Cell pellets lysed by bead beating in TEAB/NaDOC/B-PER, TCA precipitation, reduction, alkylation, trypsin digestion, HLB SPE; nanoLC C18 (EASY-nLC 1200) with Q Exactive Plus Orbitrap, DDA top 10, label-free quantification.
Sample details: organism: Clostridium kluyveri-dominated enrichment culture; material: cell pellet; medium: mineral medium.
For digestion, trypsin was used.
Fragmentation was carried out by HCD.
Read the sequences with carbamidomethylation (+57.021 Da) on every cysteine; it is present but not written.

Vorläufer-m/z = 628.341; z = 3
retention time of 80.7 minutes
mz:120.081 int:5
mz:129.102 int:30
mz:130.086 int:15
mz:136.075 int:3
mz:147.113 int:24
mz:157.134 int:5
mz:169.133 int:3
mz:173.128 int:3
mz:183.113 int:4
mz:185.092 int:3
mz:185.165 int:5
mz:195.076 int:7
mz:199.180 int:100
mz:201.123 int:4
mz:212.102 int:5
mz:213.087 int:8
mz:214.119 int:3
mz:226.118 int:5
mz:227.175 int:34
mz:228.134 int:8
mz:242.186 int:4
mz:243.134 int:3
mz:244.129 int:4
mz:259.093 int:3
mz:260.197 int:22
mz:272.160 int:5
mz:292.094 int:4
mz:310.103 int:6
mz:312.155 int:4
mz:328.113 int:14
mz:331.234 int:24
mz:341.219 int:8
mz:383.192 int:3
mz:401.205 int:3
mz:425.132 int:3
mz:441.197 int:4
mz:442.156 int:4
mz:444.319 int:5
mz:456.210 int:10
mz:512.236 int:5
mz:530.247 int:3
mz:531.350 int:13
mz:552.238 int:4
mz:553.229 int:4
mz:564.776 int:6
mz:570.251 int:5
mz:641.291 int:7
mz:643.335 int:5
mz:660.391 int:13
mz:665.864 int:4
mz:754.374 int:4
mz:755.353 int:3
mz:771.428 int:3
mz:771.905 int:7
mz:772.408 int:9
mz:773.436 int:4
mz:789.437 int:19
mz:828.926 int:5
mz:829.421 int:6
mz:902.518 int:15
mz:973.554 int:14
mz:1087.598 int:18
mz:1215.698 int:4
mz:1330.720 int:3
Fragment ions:
| m/z | ion |
|---|---|
| 199.180 | a2 |
| 227.175 | b2 |
| 129.102 | y1-H2O |
| 331.234 | y3 |
| 147.113 | y1 |
| 260.197 | y2 |
| 789.437 | y7 |
| 1087.598 | y10 |
| 902.518 | y8 |
| 130.086 | y1-NH3 |
| 973.554 | y9 |
| 328.113 | internal PDD |
| 531.350 | y5 |
| 660.391 | y6 |
| 456.210 | internal PDDK |
| 772.408 | y7-NH3 |
| 213.087 | internal PD |
| 228.134 | internal IN |
| 341.219 | b3 |
| 771.905 | y14++ |
| 641.291 | internal PDDKNA |
| 829.421 | y15++ M+1 |
| 272.160 | internal SIA |
| 212.102 | internal NP |
| 570.251 | internal PDDKN |
| 444.319 | y4 |
| 828.926 | y15++ |
| 244.129 | internal DK |
| 183.113 | internal SI-H2O |
| 201.123 | internal SI |
| 242.186 | y2-H2O |
| 1215.698 | y11 |
| 442.156 | internal NPDD |
| 665.864 | y12++ |
| 1330.720 | y12 |
| 243.134 | internal LE |
| 185.092 | internal PD-CO |
| 771.428 | y7-H2O |
| 173.128 | internal SI-CO |
| 259.093 | internal EE |
| 401.205 | internal ESIA |
Candidate sequences: {"IINPDDKNALEESIALK": "secure"}
Modified residues: none
Formula: C82H139N21O29
Calculated monoisotopic mass: 1882.0048 Da
Matched intensity: 83%
Cleavages seen: 14 of 16
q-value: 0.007
Measured neutral mass: 1882.001 Da
Cleavage: one end was not made by the enzyme